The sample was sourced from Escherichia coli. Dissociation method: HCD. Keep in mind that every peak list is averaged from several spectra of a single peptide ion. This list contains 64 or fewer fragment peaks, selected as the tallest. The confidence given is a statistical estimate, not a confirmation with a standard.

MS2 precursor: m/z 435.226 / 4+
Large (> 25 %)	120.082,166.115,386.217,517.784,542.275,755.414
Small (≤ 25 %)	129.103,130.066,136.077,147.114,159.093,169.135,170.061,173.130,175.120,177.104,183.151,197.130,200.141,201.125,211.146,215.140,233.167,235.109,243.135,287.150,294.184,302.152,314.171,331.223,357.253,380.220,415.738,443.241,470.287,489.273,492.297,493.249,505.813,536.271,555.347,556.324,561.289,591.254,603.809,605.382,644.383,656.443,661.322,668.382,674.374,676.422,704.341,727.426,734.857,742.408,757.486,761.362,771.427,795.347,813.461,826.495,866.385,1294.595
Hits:
1. LFRDGDGFAWIERR (very strong)
Modified residues: none
Protein's organism: Escherichia coli
Order taken from the database: G5-D6, W10-E12
Peak assignments: 175.12 (y1); 331.22 (y2); 166.12 (y2++); 380.22 (y5++); 415.74 (y6++); 489.27 (y7++); 517.78 (y8++); 603.81 (y10++); 661.32 (y11++); 493.25 (y12+++); 542.28 (y13+++); 704.34 (b6); 761.36 (b7); 443.24 (y3-NH3); 555.35 (y4-H2O); 556.32 (y4-NH3); 742.41 (y5-NH3); 233.17 (a2); 215.14 (int(IE-CO)); 243.14 (int(IE)); 120.08 (Imm-F); 159.09 (Imm-W)